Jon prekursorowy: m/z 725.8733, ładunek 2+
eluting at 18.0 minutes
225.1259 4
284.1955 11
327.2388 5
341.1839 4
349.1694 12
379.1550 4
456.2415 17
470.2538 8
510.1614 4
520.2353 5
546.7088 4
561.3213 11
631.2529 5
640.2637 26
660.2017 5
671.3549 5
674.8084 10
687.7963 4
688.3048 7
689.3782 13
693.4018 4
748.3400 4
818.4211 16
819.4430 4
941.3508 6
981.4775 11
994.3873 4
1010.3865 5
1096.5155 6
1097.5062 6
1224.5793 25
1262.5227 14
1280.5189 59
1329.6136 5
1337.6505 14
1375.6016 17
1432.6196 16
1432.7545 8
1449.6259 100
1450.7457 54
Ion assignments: {"349.17": "y3", "561.32": "y5", "689.38": "y6", "818.42": "y7", "981.48": "y8", "1096.52": "y9", "1337.65": "y12", "284.20": "b3", "470.25": "b5", "456.24": "int. QLVN(deam)"}
Putative IDs:
- LLGADYEQLVN(deam)SK - 95%
Modified residues: deamidation on N11; Calculated monoisotopic mass: 1449.7351 Da; Mass error: -2.1 ppm; Share of listed intensity explained: 22%; Bond coverage: 8 of 12; Protein match: Beta-hexosaminidase Amuc_2136 (Amuc_2136, B2UPR7); Organism: Akkermansia muciniphila; Residues the ladder does not order: L2-G3, L9-V10, N11-K13

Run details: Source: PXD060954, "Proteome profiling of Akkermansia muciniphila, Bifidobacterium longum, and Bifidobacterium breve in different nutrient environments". Taxonomy: Akkermansia muciniphila ATCC BAA-835. Recorded for this sample: strain: ATCC BAA-835; treatment: monoculture; medium: BHI base medium; material: cell pellet; time: 24 h. The protease here was trypsin. Source instrument: timsTOF Pro.